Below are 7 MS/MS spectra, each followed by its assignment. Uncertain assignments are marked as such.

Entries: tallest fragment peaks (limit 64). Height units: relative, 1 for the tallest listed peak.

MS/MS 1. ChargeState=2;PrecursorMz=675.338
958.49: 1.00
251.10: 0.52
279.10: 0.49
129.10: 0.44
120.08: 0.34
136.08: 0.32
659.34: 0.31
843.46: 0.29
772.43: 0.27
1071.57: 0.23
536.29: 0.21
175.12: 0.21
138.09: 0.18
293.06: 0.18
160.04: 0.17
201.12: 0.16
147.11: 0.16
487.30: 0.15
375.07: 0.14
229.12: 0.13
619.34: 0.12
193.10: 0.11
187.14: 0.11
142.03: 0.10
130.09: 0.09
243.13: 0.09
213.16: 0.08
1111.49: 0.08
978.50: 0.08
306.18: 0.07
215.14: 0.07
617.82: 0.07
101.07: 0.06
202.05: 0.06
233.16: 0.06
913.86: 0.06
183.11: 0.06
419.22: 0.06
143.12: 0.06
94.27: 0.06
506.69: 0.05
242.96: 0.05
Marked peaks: [(175.12, "y1 +R"), (487.30, "y4 +PSK"), (659.34, "y5 +D(cam)"), (772.43, "y6 +L"), (843.46, "y7 +A"), (958.49, "y8 +D"), (1071.57, "y9 +I"), (536.29, "y9²⁺"), (617.82, "y10²⁺ +Y"), (279.10, "b2 +DY"), (251.10, "a2"), (201.12, "internal-ID-CO"), (229.12, "internal-ID"), (136.08, "immonium Y")]
Candidate: DYIDALD(cam)PSKR
Confidence: moderate, 75%
Alternative assignments: something unlisted, very weak, 25%

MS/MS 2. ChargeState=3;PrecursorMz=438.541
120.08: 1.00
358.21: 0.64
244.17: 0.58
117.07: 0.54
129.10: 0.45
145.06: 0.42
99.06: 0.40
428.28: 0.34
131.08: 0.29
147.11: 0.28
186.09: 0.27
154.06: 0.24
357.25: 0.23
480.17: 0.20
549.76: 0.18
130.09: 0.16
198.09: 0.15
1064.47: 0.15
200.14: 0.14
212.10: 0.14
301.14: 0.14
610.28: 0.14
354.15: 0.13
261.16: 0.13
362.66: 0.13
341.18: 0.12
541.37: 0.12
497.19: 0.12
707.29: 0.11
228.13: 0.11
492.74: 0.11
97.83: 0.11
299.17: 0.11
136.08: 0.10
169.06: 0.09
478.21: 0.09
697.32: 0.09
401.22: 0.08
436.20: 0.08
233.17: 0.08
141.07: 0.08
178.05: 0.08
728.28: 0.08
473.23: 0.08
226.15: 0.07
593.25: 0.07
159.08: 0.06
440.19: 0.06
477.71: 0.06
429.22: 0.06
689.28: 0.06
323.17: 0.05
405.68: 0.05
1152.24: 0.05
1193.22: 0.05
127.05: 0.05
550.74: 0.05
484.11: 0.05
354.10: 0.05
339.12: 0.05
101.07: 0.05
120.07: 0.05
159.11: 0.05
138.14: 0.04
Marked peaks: [(147.11, "y1 +K"), (261.16, "y2 +N"), (131.08, "y2²⁺"), (358.21, "y3 +P"), (497.19, "y4 +D(al)"), (610.28, "y5 +L"), (362.66, "y6²⁺ +N"), (436.20, "y7²⁺ +F"), (492.74, "y8²⁺ +I"), (549.76, "y9²⁺ +N"), (145.06, "b2 +GS"), (129.10, "y1-H2O"), (130.09, "y1-NH3"), (341.18, "y3-NH3"), (480.17, "y4-NH3"), (593.25, "y5-NH3"), (707.29, "y6-NH3"), (354.15, "y6-NH3²⁺"), (127.05, "b2-H2O"), (198.09, "b3-H2O"), (117.07, "a2"), (141.07, "internal-SA-H2O"), (159.08, "internal-SA"), (186.09, "internal-AN"), (200.14, "internal-NI-CO"), (212.10, "internal-PN"), (228.13, "internal-NI"), (299.17, "internal-ANI"), (120.08, "immonium F")]
Candidate: GSANIFNLDPNK plus an aluminium ion in place of three protons (+23.958 Da), site not determined
Confidence: strong, 90%
Alternative assignments: none

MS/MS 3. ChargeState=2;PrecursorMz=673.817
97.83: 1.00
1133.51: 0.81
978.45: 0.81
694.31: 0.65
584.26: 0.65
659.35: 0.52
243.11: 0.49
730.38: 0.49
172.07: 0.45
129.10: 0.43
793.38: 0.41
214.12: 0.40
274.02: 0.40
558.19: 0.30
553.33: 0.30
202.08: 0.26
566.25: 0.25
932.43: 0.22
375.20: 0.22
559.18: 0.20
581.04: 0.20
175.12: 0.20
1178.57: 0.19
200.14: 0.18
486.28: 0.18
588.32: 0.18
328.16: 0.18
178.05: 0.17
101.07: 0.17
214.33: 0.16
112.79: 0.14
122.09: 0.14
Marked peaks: [(175.12, "y1 +R"), (588.32, "y4 +NLE(cam)"), (659.35, "y5 +A"), (730.38, "y6 +A"), (932.43, "y8 +SD"), (1133.51, "y10 +SN"), (214.12, "b2 +VN")]
Candidate: VNSNSDAANLE(cam)R
Confidence: moderate, 70%
Alternative assignments: something unlisted, very weak, 30%

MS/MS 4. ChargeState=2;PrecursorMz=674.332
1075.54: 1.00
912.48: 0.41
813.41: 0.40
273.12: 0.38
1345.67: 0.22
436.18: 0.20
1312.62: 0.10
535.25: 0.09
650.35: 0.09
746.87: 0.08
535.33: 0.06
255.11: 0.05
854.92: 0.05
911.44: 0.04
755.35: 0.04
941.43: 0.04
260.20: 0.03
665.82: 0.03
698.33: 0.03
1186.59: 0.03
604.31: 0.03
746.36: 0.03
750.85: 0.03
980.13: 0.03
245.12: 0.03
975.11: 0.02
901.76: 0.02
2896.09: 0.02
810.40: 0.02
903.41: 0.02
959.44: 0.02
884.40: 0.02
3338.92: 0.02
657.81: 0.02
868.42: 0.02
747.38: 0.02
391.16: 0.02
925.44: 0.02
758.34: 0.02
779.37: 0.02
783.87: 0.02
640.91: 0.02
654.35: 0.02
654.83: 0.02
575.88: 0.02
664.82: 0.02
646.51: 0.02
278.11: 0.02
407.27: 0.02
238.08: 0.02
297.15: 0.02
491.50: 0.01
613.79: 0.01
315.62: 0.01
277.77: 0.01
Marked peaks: [(260.20, "y2 +IK"), (407.27, "y3 +F"), (535.33, "y5 +AG"), (650.35, "y6 +D"), (813.41, "y7 +Y"), (912.48, "y8 +V"), (1075.54, "y9 +Y"), (273.12, "b2 +(cam)-SQ"), (436.18, "b3 +Y"), (535.25, "b4 +V"), (1186.59, "y10-NH3"), (255.11, "b2-H2O"), (245.12, "a2"), (665.82, "precursor-NH3²⁺"), (391.16, "internal-DAGF")]
Candidate: (cam)-SQYVYDAGFIK
Confidence: moderate, 70%
Alternative assignments: something unlisted, very weak, 30%

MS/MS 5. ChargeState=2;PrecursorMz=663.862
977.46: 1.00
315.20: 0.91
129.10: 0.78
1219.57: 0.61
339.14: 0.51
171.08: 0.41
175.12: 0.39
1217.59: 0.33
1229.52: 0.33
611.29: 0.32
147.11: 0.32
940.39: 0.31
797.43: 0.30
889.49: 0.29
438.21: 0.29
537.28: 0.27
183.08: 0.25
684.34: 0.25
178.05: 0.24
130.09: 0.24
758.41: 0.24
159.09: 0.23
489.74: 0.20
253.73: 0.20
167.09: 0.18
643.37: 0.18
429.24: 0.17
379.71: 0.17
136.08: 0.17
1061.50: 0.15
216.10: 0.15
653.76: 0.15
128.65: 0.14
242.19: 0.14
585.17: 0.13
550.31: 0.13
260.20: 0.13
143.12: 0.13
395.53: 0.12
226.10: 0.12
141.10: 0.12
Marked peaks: [(147.11, "y1 +K"), (315.20, "y3 +PA"), (643.37, "y6 +ISQ"), (339.14, "b3 +GSH(cam)"), (438.21, "b4 +V"), (537.28, "b5 +V"), (684.34, "b6 +F"), (797.43, "b7 +I"), (129.10, "y1-H2O"), (130.09, "y1-NH3")]
Candidate: GSH(cam)VVFISQPAK
Confidence: weak, 40%
Alternative assignments: (cam)-GSHVVFISQPAK, very weak, 30%; something unlisted, very weak, 30%

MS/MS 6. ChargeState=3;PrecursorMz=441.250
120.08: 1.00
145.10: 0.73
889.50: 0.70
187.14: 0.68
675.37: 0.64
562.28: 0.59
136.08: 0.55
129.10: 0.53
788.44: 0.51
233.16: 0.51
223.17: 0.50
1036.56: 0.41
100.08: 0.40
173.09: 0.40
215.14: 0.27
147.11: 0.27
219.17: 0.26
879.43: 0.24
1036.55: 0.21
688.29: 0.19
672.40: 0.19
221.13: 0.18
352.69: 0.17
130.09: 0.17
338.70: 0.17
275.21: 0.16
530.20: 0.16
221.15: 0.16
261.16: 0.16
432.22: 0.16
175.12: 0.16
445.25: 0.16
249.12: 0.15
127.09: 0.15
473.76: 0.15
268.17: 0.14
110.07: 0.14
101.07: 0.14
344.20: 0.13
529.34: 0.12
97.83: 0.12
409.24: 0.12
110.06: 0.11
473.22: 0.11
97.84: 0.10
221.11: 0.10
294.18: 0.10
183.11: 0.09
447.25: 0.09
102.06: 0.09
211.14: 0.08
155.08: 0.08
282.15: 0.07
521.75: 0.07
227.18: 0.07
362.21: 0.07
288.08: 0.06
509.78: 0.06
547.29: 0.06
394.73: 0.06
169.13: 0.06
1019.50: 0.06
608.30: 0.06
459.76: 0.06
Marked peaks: [(147.11, "y1 +K"), (275.21, "y2 +K"), (447.25, "y3 +D(cam)"), (562.28, "y4 +D"), (675.37, "y5 +I"), (788.44, "y6 +L"), (394.73, "y6²⁺"), (889.50, "y7 +T"), (445.25, "y7²⁺"), (1036.56, "y8 +F"), (173.09, "b2 +AT"), (129.10, "y1-H2O"), (130.09, "y1-NH3"), (509.78, "y8-H2O²⁺"), (155.08, "b2-H2O"), (268.17, "b3-H2O"), (145.10, "a2"), (187.14, "internal-TL-CO"), (215.14, "internal-TL"), (221.13, "internal-FT-CO"), (233.16, "internal-LF-CO"), (249.12, "internal-FT"), (261.16, "internal-LF"), (288.08, "internal-DD(cam)"), (344.20, "internal-TLF-H2O"), (362.21, "internal-TLF"), (120.08, "immonium F")]
Candidate: ATLFTLIDD(cam)KK
Confidence: moderate, 70%
Alternative assignments: something unlisted, very weak, 30%

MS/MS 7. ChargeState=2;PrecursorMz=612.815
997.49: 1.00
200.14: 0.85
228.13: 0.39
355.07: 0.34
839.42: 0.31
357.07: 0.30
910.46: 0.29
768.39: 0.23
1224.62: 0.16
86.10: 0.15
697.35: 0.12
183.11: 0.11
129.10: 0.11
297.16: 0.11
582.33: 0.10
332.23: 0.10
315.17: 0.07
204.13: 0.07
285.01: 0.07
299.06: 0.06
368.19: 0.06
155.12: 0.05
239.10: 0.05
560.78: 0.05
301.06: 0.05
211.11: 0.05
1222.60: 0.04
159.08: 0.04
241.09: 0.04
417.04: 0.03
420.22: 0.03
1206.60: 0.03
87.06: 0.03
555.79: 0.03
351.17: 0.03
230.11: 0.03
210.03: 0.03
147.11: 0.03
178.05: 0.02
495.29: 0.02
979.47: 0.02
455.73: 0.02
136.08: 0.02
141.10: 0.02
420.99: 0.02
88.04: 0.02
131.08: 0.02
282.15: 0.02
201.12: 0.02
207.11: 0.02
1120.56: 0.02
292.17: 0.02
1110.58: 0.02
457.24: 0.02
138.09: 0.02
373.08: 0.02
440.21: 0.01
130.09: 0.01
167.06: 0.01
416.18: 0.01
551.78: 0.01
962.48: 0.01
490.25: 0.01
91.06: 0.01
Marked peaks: [(147.11, "y1 +K"), (332.23, "y2 +K(cam)"), (495.29, "y3 +Y"), (582.33, "y4 +S"), (697.35, "y5 +D"), (768.39, "y6 +A"), (839.42, "y7 +A"), (420.22, "y7²⁺"), (910.46, "y8 +A"), (455.73, "y8²⁺"), (997.49, "y9 +S"), (1110.58, "y10 +L"), (555.79, "y10²⁺"), (228.13, "b2 +NL"), (315.17, "b3 +S"), (457.24, "b5 +AA"), (129.10, "y1-H2O"), (130.09, "y1-NH3"), (490.25, "y9-H2O²⁺"), (211.11, "b2-NH3"), (297.16, "b3-H2O"), (368.19, "b4-H2O"), (440.21, "b5-NH3"), (87.06, "a1"), (200.14, "a2"), (1224.62, "precursor"), (131.08, "internal-SA-CO"), (159.08, "internal-SA"), (183.11, "internal-LS-H2O"), (201.12, "internal-LS"), (230.11, "internal-SAA"), (86.10, "immonium L/I"), (88.04, "immonium D"), (136.08, "immonium Y")]
Candidate: NLSAAADSYK(cam)K
Confidence: moderate, 75%
Alternative assignments: something unlisted, very weak, 25%

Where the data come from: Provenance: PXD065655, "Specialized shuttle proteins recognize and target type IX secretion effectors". Sample source (organism): Flavobacterium johnsoniae. The study asks which PorP/SprF-like shuttle proteins recognize Type B C-terminal domains (CTDs) of type IX secretion substrates in Flavobacterium johnsoniae. Strains producing sfGFP fused to various CTDs, or periplasmic sfGFP as a control, were cross-linked and anti-GFP pull-downs were analysed by label-free quantitative proteomics, with three biological replicates each injected three times. Protease for the digest: trypsin. Instrument = Q Exactive Plus. Multiply charged fragments may be listed at their singly charged m/z, since the data were charge-deconvoluted.